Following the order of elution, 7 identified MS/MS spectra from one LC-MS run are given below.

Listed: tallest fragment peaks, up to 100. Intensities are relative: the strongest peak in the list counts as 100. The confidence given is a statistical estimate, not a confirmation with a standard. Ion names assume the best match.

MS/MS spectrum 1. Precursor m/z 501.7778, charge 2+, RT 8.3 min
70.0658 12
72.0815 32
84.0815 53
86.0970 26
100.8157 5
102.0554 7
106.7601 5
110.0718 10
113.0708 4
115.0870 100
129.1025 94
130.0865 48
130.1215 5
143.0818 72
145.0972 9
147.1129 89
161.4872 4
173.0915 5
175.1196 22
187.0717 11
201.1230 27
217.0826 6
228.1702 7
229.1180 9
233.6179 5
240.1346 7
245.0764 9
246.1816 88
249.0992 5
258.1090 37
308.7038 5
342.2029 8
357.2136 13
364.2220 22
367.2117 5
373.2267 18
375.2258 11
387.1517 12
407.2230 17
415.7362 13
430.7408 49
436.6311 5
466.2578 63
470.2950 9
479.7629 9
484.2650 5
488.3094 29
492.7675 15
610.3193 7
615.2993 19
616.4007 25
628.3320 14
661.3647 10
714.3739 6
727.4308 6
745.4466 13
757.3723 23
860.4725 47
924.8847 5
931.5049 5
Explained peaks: 72.0815 [immonium V] | 84.0815 [immonium K-NH3] | 86.0970 [immonium L/I] | 102.0554 [immonium E] | 115.0870 [a2] | 129.1025 [y1-H2O] | 130.0865 [y1-NH3] | 143.0818 [b2] | 147.1129 [y1] | 187.0717 [AD internal] | 201.1230 [EV-CO internal] | 217.0826 [DE-CO internal] | 228.1702 [y2-H2O] | 229.1180 [EV internal] | 245.0764 [DE internal] | 246.1816 [y2] | 258.1090 [b3] | 308.7038 [y5^2] | 342.2029 [LEV internal] | 357.2136 [y3-H2O] | 364.2220 [y6-H2O^2] | 373.2267 [y6^2] | 375.2258 [y3] | 387.1517 [b4] | 430.7408 [y7^2] | 466.2578 [y8^2] | 470.2950 [y4-H2O] | 488.3094 [y4] | 492.7675 [parent-H2O^2] | 610.3193 [b6-H2O] | 616.4007 [y5] | 628.3320 [b6] | 727.4308 [y6-H2O] | 745.4466 [y6] | 757.3723 [b7] | 860.4725 [y7] | 931.5049 [y8]
Leading candidate: AADEKLEVK, near certain, 99%

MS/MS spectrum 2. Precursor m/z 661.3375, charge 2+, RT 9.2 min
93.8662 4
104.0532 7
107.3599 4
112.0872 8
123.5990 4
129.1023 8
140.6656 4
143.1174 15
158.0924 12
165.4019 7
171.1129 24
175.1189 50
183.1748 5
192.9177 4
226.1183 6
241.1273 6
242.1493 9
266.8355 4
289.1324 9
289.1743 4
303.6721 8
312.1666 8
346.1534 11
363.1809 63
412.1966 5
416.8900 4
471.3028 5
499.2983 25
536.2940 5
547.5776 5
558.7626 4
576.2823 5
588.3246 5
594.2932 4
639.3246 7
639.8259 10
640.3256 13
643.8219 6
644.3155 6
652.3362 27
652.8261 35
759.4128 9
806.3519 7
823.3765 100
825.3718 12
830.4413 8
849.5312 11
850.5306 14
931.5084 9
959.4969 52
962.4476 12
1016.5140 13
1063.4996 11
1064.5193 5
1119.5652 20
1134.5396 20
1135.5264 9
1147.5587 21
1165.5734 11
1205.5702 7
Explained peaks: 104.0532 [immonium M] | 112.0872 [immonium R-NH3] | 143.1174 [a2] | 158.0924 [y1-NH3] | 171.1129 [b2] | 175.1189 [y1] | 242.1493 [b3] | 289.1324 [y2-NH3] | 346.1534 [y3-NH3] | 363.1809 [y3] | 412.1966 [y7^2] | 471.3028 [a5] | 499.2983 [b5] | 576.2823 [y10^2] | 652.3362 [parent-H2O^2] | 652.8261 [parent-NH3^2] | 759.4128 [b7] | 806.3519 [y7-NH3] | 823.3765 [y7] | 830.4413 [b8] | 959.4969 [b9] | 962.4476 [y8-NH3] | 1016.5140 [b10] | 1063.4996 [y9-NH3] | 1119.5652 [a11] | 1134.5396 [y10-NH3] | 1147.5587 [b11] | 1205.5702 [y11-NH3]
Leading candidate: VAATRPYAEGMR, near certain, 99%

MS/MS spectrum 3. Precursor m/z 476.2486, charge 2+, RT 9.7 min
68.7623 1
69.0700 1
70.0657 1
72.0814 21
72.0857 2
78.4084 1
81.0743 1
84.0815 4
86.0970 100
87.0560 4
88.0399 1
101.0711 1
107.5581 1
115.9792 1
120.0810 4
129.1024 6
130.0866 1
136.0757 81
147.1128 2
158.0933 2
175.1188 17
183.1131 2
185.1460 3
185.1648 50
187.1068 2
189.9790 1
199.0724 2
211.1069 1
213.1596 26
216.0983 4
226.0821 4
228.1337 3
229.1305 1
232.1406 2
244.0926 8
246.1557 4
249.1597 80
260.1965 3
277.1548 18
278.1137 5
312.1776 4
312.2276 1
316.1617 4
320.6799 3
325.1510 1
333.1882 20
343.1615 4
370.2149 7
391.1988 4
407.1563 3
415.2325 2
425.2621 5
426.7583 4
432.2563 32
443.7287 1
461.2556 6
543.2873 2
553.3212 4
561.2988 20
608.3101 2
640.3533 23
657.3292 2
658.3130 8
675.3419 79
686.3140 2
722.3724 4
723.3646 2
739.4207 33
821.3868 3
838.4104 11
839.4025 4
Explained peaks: 72.0814 [immonium V] | 86.0970 [immonium L/I] | 87.0560 [immonium N] | 136.0757 [immonium Y] | 158.0933 [y1-NH3] | 175.1188 [y1] | 187.1068 [VS internal] | 216.0983 [NE-CO internal] | 226.0821 [NE-H2O internal] | 229.1305 [y2-NH3] | 244.0926 [NE internal] | 246.1557 [y2] | 249.1597 [a2] | 277.1548 [b2] | 278.1137 [YN internal] | 316.1617 [y3-NH3] | 325.1510 [NEV-H2O internal] | 333.1882 [y3] | 343.1615 [NEV internal] | 391.1988 [b3] | 407.1563 [YNE internal] | 415.2325 [y4-NH3] | 432.2563 [y4] | 543.2873 [y5-H2O] | 561.2988 [y5] | 657.3292 [y6-H2O] | 658.3130 [y6-NH3] | 675.3419 [y6] | 838.4104 [y7]
Leading candidate: LYNEVSAR, near certain, 99%
Further peaks fit a co-eluting peptide: VIVSQLHR, 2+, precursor 476.29. Ions: 213.1596 [b2] | 312.1776 [y2] | 312.2276 [b3] | 425.2621 [y3] | 553.3212 [y4] | 640.3533 [y5] | 739.4207 [y6]

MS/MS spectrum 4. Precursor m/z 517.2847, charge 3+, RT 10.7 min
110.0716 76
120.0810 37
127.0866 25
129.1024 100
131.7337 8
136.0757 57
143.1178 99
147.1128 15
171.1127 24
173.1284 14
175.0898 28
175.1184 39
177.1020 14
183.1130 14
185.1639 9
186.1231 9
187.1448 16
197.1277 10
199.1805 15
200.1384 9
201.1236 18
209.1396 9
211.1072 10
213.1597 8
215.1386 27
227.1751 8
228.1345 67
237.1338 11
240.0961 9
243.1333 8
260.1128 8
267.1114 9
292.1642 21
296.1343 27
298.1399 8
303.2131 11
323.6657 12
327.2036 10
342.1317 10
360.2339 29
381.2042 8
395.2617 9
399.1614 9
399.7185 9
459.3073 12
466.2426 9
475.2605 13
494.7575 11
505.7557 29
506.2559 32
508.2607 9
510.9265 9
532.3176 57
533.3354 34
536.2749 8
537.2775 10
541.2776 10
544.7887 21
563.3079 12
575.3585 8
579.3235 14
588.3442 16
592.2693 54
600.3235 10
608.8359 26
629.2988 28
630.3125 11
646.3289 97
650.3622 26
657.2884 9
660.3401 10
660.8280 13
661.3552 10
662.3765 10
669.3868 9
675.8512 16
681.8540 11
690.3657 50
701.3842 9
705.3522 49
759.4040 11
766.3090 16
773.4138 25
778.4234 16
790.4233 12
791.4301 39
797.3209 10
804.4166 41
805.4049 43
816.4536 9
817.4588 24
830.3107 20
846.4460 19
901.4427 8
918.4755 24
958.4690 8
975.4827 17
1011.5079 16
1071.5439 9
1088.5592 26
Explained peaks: 129.1024 [y1-H2O] | 136.0757 [immonium Y] | 143.1178 [a2] | 147.1128 [y1] | 171.1127 [b2] | 186.1231 [y2-H2O] | 323.6657 [y6^2] | 360.2339 [y3] | 475.2605 [y4] | 536.2749 [y10-NH3^2] | 544.7887 [y10^2] | 575.3585 [b5] | 600.3235 [y11-NH3^2] | 608.8359 [y11^2] | 629.2988 [y6-NH3] | 646.3289 [y6] | 681.8540 [y12-NH3^2] | 690.3657 [y12^2] | 759.4040 [y7] | 773.4138 [b7-H2O] | 791.4301 [b7] | 846.4460 [y8] | 958.4690 [y9-NH3] | 975.4827 [y9] | 1071.5439 [y10-NH3] | 1088.5592 [y10]
Leading candidate: GIYKLESLNGDRGK, near certain, 99%

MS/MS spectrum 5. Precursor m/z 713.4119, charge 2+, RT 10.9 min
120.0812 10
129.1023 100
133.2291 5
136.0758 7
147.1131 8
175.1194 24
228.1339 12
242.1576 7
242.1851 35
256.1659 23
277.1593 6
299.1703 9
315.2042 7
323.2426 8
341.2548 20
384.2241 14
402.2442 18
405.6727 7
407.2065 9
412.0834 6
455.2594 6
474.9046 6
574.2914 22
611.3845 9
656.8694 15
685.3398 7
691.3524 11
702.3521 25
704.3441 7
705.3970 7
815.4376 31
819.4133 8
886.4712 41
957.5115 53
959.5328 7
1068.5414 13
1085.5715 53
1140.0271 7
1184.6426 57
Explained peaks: 175.1194 [y1] | 228.1339 [VQ internal] | 242.1851 [b2] | 256.1659 [AAI internal] | 299.1703 [VQA internal] | 323.2426 [b3-H2O] | 341.2548 [b3] | 384.2241 [QAAI internal] | 402.2442 [y3] | 574.2914 [y5] | 611.3845 [b6] | 656.8694 [y12^2] | 702.3521 [y6] | 815.4376 [y7] | 886.4712 [y8] | 957.5115 [y9] | 1068.5414 [y10-NH3] | 1085.5715 [y10] | 1184.6426 [y11]
Leading candidate: LKVQAAIQGDQVR, near certain, 99%

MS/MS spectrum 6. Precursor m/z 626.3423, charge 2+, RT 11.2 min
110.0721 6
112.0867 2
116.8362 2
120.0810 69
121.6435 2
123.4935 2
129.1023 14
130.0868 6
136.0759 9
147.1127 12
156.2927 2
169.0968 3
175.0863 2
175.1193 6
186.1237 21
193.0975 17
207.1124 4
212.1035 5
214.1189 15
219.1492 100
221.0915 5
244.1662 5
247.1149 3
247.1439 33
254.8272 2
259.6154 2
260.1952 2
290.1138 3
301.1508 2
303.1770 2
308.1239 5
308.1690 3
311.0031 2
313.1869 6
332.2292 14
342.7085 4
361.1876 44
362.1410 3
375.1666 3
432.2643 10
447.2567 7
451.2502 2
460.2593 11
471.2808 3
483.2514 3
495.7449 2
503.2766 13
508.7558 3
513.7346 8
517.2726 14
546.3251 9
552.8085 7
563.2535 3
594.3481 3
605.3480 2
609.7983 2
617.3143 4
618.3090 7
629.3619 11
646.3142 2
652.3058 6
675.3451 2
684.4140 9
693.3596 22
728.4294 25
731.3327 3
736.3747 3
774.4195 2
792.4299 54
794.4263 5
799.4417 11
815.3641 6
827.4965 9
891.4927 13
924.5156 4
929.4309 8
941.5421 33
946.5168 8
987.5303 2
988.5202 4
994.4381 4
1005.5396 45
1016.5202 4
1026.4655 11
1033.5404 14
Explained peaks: 120.0810 [immonium F] | 129.1023 [y1-H2O] | 130.0868 [y1-NH3] | 147.1127 [y1] | 186.1237 [GK internal] | 214.1189 [VN internal] | 219.1492 [a2] | 247.1439 [b2] | 301.1508 [DGK internal] | 313.1869 [VNV internal] | 332.2292 [y3] | 361.1876 [b3] | 362.1410 [M(ox)VD internal] | 432.2643 [a4] | 447.2567 [y4] | 460.2593 [b4] | 503.2766 [y9^2] | 546.3251 [y5] | 552.8085 [y10^2] | 629.3619 [y6-CH4SO] | 675.3451 [y6-H2O] | 693.3596 [y6] | 728.4294 [y7-CH4SO] | 774.4195 [y7-H2O] | 792.4299 [y7] | 827.4965 [y8-CH4SO] | 891.4927 [y8] | 941.5421 [y9-CH4SO] | 987.5303 [y9-H2O] | 988.5202 [y9-NH3] | 1005.5396 [y9]
Leading candidate: FVNVVM(ox)VDGKK, near certain, 99%

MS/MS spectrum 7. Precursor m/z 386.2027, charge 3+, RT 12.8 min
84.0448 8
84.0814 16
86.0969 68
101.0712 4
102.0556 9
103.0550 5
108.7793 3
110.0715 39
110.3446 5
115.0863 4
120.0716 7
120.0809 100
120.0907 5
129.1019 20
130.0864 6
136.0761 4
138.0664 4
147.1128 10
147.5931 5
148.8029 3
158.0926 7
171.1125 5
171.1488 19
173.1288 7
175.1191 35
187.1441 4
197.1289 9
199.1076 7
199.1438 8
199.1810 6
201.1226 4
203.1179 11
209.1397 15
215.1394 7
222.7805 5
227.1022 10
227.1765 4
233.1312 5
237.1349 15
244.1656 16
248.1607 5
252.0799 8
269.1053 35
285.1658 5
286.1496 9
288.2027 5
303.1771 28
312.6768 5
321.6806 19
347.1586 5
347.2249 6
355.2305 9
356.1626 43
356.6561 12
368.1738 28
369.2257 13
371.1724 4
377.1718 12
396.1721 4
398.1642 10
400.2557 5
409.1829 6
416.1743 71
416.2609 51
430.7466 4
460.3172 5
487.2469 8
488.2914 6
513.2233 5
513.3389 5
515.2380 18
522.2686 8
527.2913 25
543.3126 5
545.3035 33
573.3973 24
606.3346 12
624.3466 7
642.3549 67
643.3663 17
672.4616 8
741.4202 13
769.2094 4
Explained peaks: 84.0448 [immonium E-H2O] | 86.0969 [immonium L/I] | 101.0712 [immonium Q] | 102.0556 [immonium E] | 110.0715 [immonium H] | 120.0809 [immonium F] | 158.0926 [y1-NH3] | 175.1191 [y1] | 197.1289 [VP internal] | 199.1076 [PE-CO internal] | 209.1397 [HV-CO internal] | 227.1022 [PE internal] | 237.1349 [HV internal] | 269.1053 [MH internal] | 285.1658 [y2-H2O] | 286.1496 [y2-NH3] | 303.1771 [y2] | 312.6768 [y5-H2O^2] | 321.6806 [y5^2] | 368.1738 [MHV internal] | 371.1724 [b6^2] | 398.1642 [b3-H2O] | 416.1743 [b3] | 416.2609 [y3] | 487.2469 [a4] | 515.2380 [b4] | 527.2913 [y4-H2O] | 545.3035 [y4] | 624.3466 [y5-H2O] | 642.3549 [y5] | 741.4202 [y6]
Leading candidate: FMHVPELQR, near certain, 99%

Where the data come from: Environmental isolates cultivated from high-altitude Andean lakes were identified by tandem mass spectrometry proteotyping and compared with 16S rRNA gene sequencing. This dataset holds the shotgun proteome of isolate SS13, a potential new genus related to Chromatiaceae/Alteromonadaceae, searched against a Rheinheimera pan-proteome and its own genome-derived database. Conditions of this sample: organism: unclassified Chromatiaceae bacterium; strain: isolate SS13; material: cells. Proteolysis: trypsin. Instrument for these spectra: Q Exactive HF.